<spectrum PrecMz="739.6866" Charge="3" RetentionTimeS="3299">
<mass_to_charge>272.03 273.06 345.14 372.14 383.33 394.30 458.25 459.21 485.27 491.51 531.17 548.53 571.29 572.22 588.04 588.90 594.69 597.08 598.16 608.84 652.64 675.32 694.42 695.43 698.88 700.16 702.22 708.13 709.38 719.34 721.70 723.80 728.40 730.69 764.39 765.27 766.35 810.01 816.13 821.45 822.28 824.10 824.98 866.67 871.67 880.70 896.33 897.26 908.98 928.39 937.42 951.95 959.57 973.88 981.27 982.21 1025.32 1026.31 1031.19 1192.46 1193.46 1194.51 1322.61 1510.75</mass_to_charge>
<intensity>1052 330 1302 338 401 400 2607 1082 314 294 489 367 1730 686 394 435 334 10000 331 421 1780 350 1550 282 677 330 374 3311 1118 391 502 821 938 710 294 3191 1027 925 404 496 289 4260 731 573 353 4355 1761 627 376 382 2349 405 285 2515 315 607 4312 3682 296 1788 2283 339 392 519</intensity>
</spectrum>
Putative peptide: [TMT6plex]-N[Deamidated]GEYAMEPNC[Carbamidomethyl]LHIWPR
How sure: probable, 95%
Competing matches: none found
Modifications: a TMT 6/10/11-plex tag on the N-terminus, deamidation on N1 and carbamidomethylation on C10; Molecular formula: C95[13C]4H146N25[15N]O28S2; Explained intensity: 71%; Bond coverage: 13 of 15; From protein: Kynurenine 3-monooxygenase (Kmo, Q91WN4); Taxon: Mus musculus; Residues whose order the peaks leave open: G2-E3, P15-R16
Peaks accounted for: 272.03 (y(2)), 345.14 (b(1)), 458.25 (y(3)), 459.21 (y(3) M+1), 531.17 (b(3)), 548.53 (y(8)²⁺), 571.29 (y(4)), 572.22 (y(4) M+1), 597.08 (y(9)²⁺), 652.64 (y(10)-H2O²⁺ or y(10)-NH3²⁺), 694.42 (b(4)), 695.43 (b(4) M+1), 698.88 (b(10)²⁺), 708.13 (y(5)), 765.27 (b(5)), 766.35 (b(5) M+1), 821.45 (y(6)), 822.28 (y(6) M+1), 824.10 (b(12)²⁺), 880.70 (b(13)²⁺), 896.33 (b(6)), 897.26 (b(6) M+1), 937.42 (y(15)²⁺), 973.88 (b(14)²⁺), 981.27 (y(7)), 1025.32 (b(7)), 1192.46 (y(9))

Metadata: The sample is from Mus musculus. Liver proteomes from male and female mice of 58 Collaborative Cross inbred strains were profiled to study genetic and sex regulation of protein abundance and map protein QTLs. Samples were multiplexed in twelve TMT11plex sets with a pooled reference channel, each fractionated before LC-MS/MS. Liver lysed in urea/EPPS, reduced, alkylated, Lys-C/trypsin digested, TMT11plex labelled with pooled reference channel, basic pH reversed-phase fractionation (12 of 24 fractions), nanoLC on Accucore C18, Orbitrap Fusion Lumos SPS-MS3. The peptides result from digestion with trypsin. Note that the data were acquired on Orbitrap Fusion Lumos with CID fragmentation. Fragment masses are of low resolution, good to about 0.5 m/z.